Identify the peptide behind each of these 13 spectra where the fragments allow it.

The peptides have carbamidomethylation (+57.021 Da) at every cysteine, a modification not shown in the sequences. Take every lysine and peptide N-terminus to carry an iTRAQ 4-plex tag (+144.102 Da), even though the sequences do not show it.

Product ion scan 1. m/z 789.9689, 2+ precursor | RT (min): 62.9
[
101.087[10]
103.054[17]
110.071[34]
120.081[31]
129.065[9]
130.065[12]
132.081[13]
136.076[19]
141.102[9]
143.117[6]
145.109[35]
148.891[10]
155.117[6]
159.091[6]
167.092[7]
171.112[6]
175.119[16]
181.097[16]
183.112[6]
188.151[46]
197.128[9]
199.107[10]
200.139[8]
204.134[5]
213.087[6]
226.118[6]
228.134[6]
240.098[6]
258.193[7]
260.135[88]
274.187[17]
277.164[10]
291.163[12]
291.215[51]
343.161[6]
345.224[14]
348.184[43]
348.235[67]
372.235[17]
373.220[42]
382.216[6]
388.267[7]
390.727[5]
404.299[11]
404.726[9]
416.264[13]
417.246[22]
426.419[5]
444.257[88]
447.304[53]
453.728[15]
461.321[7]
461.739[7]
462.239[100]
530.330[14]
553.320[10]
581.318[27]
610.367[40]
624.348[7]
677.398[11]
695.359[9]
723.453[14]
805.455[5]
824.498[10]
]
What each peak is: {"y1": 291.215, "y2": 348.235, "y3": 447.304, "y4": 610.367, "y5": 723.453, "y6": 824.498, "b1": 260.135, "b2": 373.220, "b3": 444.257, "y1-NH3": 274.187, "b5-H2O": 624.348, "a2": 345.224, "a3": 416.264, "int. PT-CO": 171.112, "int. PT-H2O": 181.097, "int. PT": 199.107, "imm(Y)": 136.076, "tag ion": 145.109}
Best candidate: DIAPTLTLYVGK (confidence 99%)
Chemical formula: C68[13C]6H123N15[15N]2O20
Theoretical neutral mass: 1577.9272 Da
Precursor error: -2.5 ppm
Cleavages seen: 9 of 11
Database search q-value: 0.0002
Order not shown by the fragments: P4-L6

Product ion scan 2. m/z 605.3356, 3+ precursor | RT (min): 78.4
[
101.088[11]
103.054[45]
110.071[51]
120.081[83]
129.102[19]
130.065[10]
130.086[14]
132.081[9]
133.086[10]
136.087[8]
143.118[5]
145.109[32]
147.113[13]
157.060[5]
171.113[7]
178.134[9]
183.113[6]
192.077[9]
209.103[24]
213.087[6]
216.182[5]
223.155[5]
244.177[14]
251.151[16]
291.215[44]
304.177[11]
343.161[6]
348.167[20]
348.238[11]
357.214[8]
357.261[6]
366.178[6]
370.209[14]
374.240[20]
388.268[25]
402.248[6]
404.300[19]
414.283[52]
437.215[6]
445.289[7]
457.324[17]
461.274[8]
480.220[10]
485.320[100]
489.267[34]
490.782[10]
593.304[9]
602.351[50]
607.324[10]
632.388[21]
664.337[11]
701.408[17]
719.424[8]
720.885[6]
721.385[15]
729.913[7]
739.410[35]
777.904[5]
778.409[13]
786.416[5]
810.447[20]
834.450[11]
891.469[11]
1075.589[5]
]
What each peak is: {"y1": 291.215, "b3": 632.388, "b4": 719.424, "b4-H2O": 701.408, "b7-NH3(2+)": 489.267, "tag ion": 145.109}
Best candidate: KQSSSSTTSQGGVK (confidence 60%) / other (confidence 40%)

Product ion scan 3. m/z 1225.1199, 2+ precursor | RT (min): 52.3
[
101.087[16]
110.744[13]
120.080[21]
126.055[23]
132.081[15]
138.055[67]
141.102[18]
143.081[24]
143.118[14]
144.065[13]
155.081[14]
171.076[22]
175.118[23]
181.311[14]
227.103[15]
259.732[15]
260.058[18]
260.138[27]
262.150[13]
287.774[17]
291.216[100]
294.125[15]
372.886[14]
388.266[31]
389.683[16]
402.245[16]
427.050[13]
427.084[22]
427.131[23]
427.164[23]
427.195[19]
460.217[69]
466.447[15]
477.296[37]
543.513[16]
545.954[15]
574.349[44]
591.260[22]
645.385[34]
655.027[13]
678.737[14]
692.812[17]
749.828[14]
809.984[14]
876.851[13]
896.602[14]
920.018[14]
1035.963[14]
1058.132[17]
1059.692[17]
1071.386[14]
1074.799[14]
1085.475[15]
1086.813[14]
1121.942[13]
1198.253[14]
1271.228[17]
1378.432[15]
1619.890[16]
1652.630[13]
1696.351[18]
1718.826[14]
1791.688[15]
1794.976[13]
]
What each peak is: {"y1": 291.216, "y2": 477.296, "y3": 574.349, "y4": 645.385, "b1": 260.138, "b3": 460.217, "b4": 591.260}
Best candidate: DAEMPATEKDLAEDAPWK (confidence 90%)
Chemical formula: C99[13C]9H169N24[15N]3O35S
Theoretical neutral mass: 2448.2208 Da
Precursor error: +1.8 ppm
Cleavages seen: 7 of 17
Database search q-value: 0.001
Source protein: Filamin-A (FLNA, P21333)
Order not shown by the fragments: A2-E3, P5-D14

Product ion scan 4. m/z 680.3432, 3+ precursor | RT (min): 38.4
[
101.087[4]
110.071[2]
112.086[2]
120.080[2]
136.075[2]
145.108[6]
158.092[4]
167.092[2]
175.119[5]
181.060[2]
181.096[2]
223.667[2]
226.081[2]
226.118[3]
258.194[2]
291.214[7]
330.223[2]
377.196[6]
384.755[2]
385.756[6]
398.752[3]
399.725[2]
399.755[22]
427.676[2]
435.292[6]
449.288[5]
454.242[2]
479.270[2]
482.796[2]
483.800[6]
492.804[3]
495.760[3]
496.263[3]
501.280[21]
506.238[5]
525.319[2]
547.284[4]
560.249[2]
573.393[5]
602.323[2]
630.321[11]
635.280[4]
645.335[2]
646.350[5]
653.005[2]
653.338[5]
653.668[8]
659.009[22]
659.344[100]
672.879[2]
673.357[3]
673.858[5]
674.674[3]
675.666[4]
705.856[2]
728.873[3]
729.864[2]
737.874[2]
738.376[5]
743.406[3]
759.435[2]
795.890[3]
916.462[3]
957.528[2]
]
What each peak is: {"y1": 175.119, "y3": 377.196, "y4": 506.238, "y5": 635.280, "y6(2+)": 454.242, "b1": 258.194, "b3": 501.280, "b4": 630.321, "b5": 743.406, "y1-NH3": 158.092, "a4": 602.323, "precursor-CH4SO(3+)": 659.009, "precursor-NH3(3+)": 674.674, "imm(R-NH3)": 112.086, "tag ion": 145.108}
Best candidate: LQDEIQNM(ox)KEEMAR (confidence 99%)
Chemical formula: C78[13C]6H143N23[15N]2O29S2
Theoretical neutral mass: 2038.0067 Da
Precursor error: +0.5 ppm
Cleavages seen: 9 of 13
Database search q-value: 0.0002
Source protein: Vimentin (VIM, P08670)
Order not shown by the fragments: Q2-D3, Q6-M8, M12-A13

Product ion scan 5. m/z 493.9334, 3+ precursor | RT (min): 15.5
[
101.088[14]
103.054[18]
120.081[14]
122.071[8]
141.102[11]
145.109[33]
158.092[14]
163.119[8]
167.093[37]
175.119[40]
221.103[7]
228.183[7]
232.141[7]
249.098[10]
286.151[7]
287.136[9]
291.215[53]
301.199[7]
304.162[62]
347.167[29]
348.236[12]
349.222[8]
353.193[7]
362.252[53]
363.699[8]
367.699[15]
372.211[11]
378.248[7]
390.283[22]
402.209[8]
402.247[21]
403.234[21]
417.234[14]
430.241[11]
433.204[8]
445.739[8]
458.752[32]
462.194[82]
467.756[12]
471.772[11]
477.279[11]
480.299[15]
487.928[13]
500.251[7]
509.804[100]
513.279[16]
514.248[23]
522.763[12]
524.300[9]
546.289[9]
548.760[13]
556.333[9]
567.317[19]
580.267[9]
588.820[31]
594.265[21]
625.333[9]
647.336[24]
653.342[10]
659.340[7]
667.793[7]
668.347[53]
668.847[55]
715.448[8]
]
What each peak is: {"y1": 175.119, "y2": 304.162, "y3": 433.204, "y4": 546.289, "y5": 647.336, "y7(2+)": 509.804, "y8(2+)": 567.317, "b1": 232.141, "b2": 347.167, "b3": 462.194, "b4(2+)": 367.699, "b5(2+)": 417.234, "b6(2+)": 467.756, "b7(2+)": 524.300, "b8(2+)": 588.820, "b9(2+)": 653.342, "y1-NH3": 158.092, "y2-H2O": 286.151, "y2-NH3": 287.136, "b6-H2O(2+)": 458.752, "precursor-H2O(3+)": 487.928, "tag ion": 145.109}
Best candidate: SDDKVTLEER (confidence 99%)
Chemical formula: C56[13C]6H106N16[15N]2O23
Theoretical neutral mass: 1478.7820 Da
Precursor error: -2.5 ppm
Cleavages seen: 9 of 9
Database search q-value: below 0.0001
Source protein: Complement C3 (C3, P01024)
Order not shown by the fragments: none

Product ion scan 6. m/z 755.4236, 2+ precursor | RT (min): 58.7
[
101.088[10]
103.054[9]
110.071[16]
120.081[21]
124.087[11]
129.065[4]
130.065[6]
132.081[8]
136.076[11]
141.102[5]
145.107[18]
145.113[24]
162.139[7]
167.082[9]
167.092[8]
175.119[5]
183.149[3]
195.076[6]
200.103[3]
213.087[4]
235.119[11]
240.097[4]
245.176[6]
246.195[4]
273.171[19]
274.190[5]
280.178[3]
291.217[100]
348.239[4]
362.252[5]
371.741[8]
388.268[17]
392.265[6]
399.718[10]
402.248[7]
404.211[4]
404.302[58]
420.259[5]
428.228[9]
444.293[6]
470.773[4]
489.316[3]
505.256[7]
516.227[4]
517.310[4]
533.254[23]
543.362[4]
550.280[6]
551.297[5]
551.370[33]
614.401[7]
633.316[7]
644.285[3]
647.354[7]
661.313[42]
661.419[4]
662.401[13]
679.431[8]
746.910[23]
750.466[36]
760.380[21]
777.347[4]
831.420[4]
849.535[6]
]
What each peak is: {"y1": 291.217, "y2": 404.302, "y3": 551.370, "y4": 679.431, "y5": 750.466, "y6": 849.535, "b1": 273.171, "b2": 404.211, "b3": 533.254, "b4": 661.313, "b5": 760.380, "b6": 831.420, "y1-NH3": 274.190, "y4-H2O": 661.419, "y4-NH3": 662.401, "b3-NH3": 516.227, "b4-NH3": 644.285, "a1": 245.176, "a3": 505.256, "a4": 633.316, "precursor-NH3(2+)": 746.910, "int. AQ": 200.103, "imm(F)": 120.081}
Best candidate: QMEQVAQFLK (confidence 99%)
Chemical formula: C62[13C]6H112N16[15N]2O18S
Theoretical neutral mass: 1508.8265 Da
Precursor error: +4.1 ppm
Cleavages seen: 9 of 9
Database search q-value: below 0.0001
Source protein: Transgelin (TAGLN, Q01995)
Order not shown by the fragments: none

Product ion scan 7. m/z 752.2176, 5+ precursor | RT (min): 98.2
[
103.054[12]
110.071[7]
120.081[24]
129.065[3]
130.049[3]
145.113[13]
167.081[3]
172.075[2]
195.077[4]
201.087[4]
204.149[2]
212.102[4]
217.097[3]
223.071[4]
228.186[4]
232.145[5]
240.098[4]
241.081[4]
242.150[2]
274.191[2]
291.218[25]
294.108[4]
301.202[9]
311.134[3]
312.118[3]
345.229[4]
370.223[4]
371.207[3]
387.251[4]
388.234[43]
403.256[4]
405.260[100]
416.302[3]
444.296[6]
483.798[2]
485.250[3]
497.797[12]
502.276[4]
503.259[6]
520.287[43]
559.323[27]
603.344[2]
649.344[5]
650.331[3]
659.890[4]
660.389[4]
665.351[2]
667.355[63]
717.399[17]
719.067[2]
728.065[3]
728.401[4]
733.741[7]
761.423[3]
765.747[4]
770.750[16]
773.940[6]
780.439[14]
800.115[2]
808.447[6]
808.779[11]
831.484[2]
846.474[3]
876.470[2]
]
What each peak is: {"y1": 291.218, "y2": 405.260, "y3": 520.287, "y4": 667.355, "y5": 780.439, "b1": 232.145, "b2": 345.229, "b3": 444.296, "b4": 559.323, "b6(2+)": 497.797, "b8(2+)": 603.344, "b9(2+)": 659.890, "b10(2+)": 717.399, "b11(2+)": 773.940, "b16(3+)": 728.065, "b17(3+)": 770.750, "b18(3+)": 808.447, "y1-NH3": 274.191, "y2-H2O": 387.251, "y2-NH3": 388.234, "y3-H2O": 502.276, "y3-NH3": 503.259, "y4-H2O": 649.344, "y4-NH3": 650.331, "a1": 204.149, "a3": 416.302, "int. EA": 201.087, "int. PN": 212.102, "int. QL": 242.150, "imm(H)": 110.071, "imm(F)": 120.081, "b9(2+) isotope": 660.389, "b16(3+) isotope": 728.401, "b18(3+) isotope": 808.779}
Best candidate: SIVDYKPNLDLLEQQHQLIQEALIFDNK (confidence 99%)
Chemical formula: C162[13C]9H274N41[15N]3O50
Theoretical neutral mass: 3756.0463 Da
Precursor error: +1.4 ppm
Cleavages seen: 17 of 27
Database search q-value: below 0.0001
Source protein: Alpha-actinin-4 (ACTN4, O43707)
Order not shown by the fragments: Y5-K6, P7-N8, L12-H16, I19-L23

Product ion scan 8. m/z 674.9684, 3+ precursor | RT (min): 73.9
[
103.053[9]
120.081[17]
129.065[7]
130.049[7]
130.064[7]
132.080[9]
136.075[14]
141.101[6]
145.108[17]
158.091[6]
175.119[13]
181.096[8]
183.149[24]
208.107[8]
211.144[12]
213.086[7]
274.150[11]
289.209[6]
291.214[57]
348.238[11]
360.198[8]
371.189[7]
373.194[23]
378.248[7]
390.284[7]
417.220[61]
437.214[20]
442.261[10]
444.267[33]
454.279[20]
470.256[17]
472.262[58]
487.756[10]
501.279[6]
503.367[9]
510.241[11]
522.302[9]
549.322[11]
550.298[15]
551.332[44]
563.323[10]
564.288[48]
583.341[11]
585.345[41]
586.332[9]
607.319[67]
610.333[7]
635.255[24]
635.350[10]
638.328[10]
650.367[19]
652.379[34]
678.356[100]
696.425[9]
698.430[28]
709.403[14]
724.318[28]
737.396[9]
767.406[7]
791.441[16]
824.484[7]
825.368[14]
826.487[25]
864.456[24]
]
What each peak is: {"y1": 175.119, "y3": 360.198, "y4": 417.220, "y5": 564.288, "y6": 724.318, "y7": 825.368, "b1": 274.150, "b2": 437.214, "b3": 550.298, "b4": 607.319, "b5": 678.356, "b6": 791.441, "y1-NH3": 158.091, "a3": 522.302, "imm(F)": 120.081, "imm(Y)": 136.075, "tag ion": 145.108}
Best candidate: EYLGAICSCTCFGGQR (confidence 99%)
Chemical formula: C81[13C]3H131N24[15N]O27S3
Theoretical neutral mass: 2021.8879 Da
Precursor error: -2.3 ppm
Cleavages seen: 12 of 15
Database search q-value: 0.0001
Source protein: Fibronectin (FN1, P02751)
Order not shown by the fragments: C7-C9, G14-Q15

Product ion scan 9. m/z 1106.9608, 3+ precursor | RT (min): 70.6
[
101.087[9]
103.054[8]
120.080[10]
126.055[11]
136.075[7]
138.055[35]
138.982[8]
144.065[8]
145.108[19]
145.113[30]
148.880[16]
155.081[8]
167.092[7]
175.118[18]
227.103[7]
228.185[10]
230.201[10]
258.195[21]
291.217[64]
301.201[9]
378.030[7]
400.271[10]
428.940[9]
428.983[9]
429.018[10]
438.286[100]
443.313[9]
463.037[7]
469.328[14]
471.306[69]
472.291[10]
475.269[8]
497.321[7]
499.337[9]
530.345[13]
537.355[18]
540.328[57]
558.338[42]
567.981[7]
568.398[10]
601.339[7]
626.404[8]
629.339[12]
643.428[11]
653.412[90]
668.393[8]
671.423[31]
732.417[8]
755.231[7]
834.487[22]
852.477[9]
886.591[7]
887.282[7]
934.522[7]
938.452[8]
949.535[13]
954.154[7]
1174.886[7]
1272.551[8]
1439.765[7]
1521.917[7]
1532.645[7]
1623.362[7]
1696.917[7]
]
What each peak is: {"y1": 291.217, "y2": 438.286, "y3": 537.355, "y4": 668.393, "y6": 852.477, "y7": 949.535, "y7(2+)": 475.269, "b1": 258.195, "b3": 471.306, "b4": 558.338, "b5": 671.423, "b6": 834.487, "b4-H2O": 540.328, "b5-H2O": 653.412, "a1": 230.201, "a3": 443.313, "a4": 530.345, "a5": 643.428, "int. PE": 227.103, "int. KPV": 469.328, "int. PVKV": 568.398, "int. PDGSK": 629.339, "imm(F)": 120.080, "imm(Y)": 136.075}
Best candidate: LVNSLYPDGSKPVKVPENPPSMVFK (confidence 90%)
Chemical formula: C142[13C]12H248N34[15N]4O40S
Theoretical neutral mass: 3317.8545 Da
Precursor error: +1.8 ppm
Cleavages seen: 11 of 24
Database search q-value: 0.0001
Source protein: Transgelin (TAGLN, Q01995)
Order not shown by the fragments: V2-N3, P7-N18, P20-S21

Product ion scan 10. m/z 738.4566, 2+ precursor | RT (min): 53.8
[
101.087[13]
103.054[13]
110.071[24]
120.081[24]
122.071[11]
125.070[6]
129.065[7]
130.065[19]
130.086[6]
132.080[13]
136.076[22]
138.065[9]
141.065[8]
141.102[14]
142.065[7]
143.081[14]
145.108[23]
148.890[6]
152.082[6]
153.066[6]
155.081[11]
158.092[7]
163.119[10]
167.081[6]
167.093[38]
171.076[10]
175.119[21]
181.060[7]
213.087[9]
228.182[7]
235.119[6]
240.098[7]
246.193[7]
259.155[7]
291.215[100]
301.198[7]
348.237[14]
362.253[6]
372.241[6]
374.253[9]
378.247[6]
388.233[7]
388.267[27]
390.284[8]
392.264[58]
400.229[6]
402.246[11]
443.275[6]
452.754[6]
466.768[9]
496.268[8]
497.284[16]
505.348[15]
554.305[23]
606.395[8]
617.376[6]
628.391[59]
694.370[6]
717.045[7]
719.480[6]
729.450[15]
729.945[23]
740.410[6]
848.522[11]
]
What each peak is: {"y1": 291.215, "y2": 392.264, "y3": 505.348, "y4": 606.395, "y5": 719.480, "y6": 848.522, "b4": 628.391, "y2-H2O": 374.253, "b5-NH3": 740.410, "precursor-H2O(2+)": 729.450, "precursor-NH3(2+)": 729.945, "tag ion": 145.108}
Best candidate: RVLDELTLTK (confidence 99%)
Chemical formula: C60[13C]6H118N16[15N]2O19
Theoretical neutral mass: 1474.8963 Da
Precursor error: +1.6 ppm
Cleavages seen: 6 of 9
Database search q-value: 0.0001
Source protein: Keratin, type I cytoskeletal 10 (KRT10, P13645)
Order not shown by the fragments: R1-D4

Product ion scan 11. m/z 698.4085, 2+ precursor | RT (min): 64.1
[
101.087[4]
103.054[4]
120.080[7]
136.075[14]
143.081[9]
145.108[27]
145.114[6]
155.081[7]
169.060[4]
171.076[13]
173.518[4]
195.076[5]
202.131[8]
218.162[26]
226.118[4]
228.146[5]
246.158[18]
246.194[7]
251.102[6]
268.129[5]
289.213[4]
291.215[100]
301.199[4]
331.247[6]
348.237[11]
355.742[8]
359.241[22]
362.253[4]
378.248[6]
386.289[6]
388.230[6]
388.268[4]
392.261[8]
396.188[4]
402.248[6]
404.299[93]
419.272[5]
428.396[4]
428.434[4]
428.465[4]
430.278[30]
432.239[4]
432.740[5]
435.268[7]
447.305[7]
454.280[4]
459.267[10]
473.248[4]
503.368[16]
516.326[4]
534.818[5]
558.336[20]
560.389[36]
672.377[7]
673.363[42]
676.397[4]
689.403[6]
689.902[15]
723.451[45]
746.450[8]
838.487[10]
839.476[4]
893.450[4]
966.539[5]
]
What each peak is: {"y1": 291.215, "y2": 404.299, "y3": 503.368, "y4": 560.389, "y5": 723.451, "y6": 838.487, "y7": 966.539, "b1": 246.158, "b2": 359.241, "b3": 430.278, "b4": 558.336, "b5": 673.363, "b7": 893.450, "y2-H2O": 386.289, "a1": 218.162, "a2": 331.247, "precursor-H2O(2+)": 689.403, "imm(Y)": 136.075, "tag ion": 145.108}
Best candidate: TIAQDYGVLK (confidence 99%)
Chemical formula: C58[13C]6H106N14[15N]2O18
Theoretical neutral mass: 1394.8013 Da
Precursor error: +0.8 ppm
Cleavages seen: 9 of 9
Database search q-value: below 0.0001
Source protein: Peroxiredoxin-1 (PRDX1, Q06830)
Order not shown by the fragments: none

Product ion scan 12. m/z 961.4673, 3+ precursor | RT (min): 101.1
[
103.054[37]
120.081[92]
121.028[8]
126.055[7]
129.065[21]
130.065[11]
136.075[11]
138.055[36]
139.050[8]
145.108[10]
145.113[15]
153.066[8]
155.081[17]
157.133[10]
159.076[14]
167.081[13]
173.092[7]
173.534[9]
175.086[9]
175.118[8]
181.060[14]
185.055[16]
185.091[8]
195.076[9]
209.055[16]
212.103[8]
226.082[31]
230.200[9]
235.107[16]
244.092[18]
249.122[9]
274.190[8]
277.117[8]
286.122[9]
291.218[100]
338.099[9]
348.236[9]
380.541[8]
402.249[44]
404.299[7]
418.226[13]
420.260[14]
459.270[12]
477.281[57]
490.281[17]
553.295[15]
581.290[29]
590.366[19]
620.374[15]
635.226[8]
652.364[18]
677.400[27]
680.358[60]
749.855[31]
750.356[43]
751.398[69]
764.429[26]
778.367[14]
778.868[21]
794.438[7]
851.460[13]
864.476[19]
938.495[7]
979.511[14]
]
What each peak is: {"y1": 291.218, "y2": 420.260, "y4": 620.374, "y6": 794.438, "b2": 418.226, "b3": 581.290, "b4": 680.358, "b5": 751.398, "b6": 864.476, "b7": 979.511, "y1-NH3": 274.190, "y2-H2O": 402.249, "a1": 230.200, "a3": 553.295, "a4": 652.364, "int. AT-H2O": 155.081, "int. AS": 159.076, "int. AT": 173.092, "int. FE-CO": 249.122, "int. FE": 277.117, "imm(F)": 120.081, "imm(Y)": 136.075}
Best candidate: LCYVALDFEQEM(ox)ATVASSSSLEK (confidence 90%)
Chemical formula: C119[13C]6H200N28[15N]2O43S2
Theoretical neutral mass: 2881.3969 Da
Precursor error: -5.8 ppm
Cleavages seen: 10 of 22
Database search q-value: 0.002
Source protein: POTE ankyrin domain family member F (POTEF, A5A3E0)
Order not shown by the fragments: L1-C2, F8-S17, S20-L21

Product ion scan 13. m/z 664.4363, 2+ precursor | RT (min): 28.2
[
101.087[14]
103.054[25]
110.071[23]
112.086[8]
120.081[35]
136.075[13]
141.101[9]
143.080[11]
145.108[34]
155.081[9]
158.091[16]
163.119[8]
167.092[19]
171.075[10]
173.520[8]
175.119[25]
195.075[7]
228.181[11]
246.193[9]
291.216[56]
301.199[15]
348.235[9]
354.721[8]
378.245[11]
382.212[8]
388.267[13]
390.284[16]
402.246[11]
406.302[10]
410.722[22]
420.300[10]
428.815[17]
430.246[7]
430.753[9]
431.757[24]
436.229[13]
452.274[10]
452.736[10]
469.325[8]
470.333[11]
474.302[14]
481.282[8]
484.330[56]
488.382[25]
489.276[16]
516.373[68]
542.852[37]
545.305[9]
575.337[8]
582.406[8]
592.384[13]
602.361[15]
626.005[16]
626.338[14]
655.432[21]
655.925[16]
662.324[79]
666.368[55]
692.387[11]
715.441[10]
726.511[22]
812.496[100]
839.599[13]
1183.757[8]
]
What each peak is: {"y1": 175.119, "y4": 489.276, "y5": 602.361, "y6": 715.441, "y7": 812.496, "y8(2+)": 542.852, "b2": 516.373, "b4": 726.511, "b5": 839.599, "b5(2+)": 420.300, "b6(2+)": 484.330, "y1-NH3": 158.091, "a2": 488.382, "precursor-H2O(2+)": 655.432, "precursor-NH3(2+)": 655.925, "imm(R-NH3)": 112.086, "tag ion": 145.108}
Best candidate: VKPLLQVSR (confidence 99%)
Chemical formula: C55[13C]6H110N16[15N]2O14
Theoretical neutral mass: 1326.8591 Da
Precursor error: -0.8 ppm
Cleavages seen: 7 of 8
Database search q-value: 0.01
Source protein: Myosin-9 (MYH9, P35579)
Order not shown by the fragments: V7-S8

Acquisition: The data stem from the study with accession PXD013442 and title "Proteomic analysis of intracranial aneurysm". Organism(s): Homo sapiens. Experimental condition: material: brain vessel tissue; groups in itraq mix: control and three intracranial aneurysm subgroups (pooled). The digesting enzyme was trypsin. How were the spectra acquired? On LTQ Orbitrap, using HCD.